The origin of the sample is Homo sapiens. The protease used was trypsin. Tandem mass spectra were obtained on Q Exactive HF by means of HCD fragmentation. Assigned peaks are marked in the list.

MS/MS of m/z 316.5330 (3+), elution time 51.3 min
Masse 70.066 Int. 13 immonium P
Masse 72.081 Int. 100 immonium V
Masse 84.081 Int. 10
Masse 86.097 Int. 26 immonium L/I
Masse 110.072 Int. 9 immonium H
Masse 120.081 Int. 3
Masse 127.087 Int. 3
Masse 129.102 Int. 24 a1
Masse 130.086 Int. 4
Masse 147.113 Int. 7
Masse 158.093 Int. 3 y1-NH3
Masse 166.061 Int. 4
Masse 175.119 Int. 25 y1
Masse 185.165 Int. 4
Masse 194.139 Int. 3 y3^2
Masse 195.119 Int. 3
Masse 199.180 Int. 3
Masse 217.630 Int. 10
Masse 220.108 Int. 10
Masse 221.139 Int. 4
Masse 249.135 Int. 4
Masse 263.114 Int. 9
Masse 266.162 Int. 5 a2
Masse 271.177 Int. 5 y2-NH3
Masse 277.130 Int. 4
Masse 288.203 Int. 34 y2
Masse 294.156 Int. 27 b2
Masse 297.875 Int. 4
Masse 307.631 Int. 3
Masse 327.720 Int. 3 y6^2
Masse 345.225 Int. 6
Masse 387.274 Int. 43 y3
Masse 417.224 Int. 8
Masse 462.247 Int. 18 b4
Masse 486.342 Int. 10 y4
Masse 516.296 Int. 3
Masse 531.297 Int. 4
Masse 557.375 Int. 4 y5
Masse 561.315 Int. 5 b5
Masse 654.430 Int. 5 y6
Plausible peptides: {"[Carbamidomethyl]-VHPAVVIR": 0.45, "VH[Carbamidomethyl]PAVVIR": 0.30}
Measured neutral mass: 946.577 Da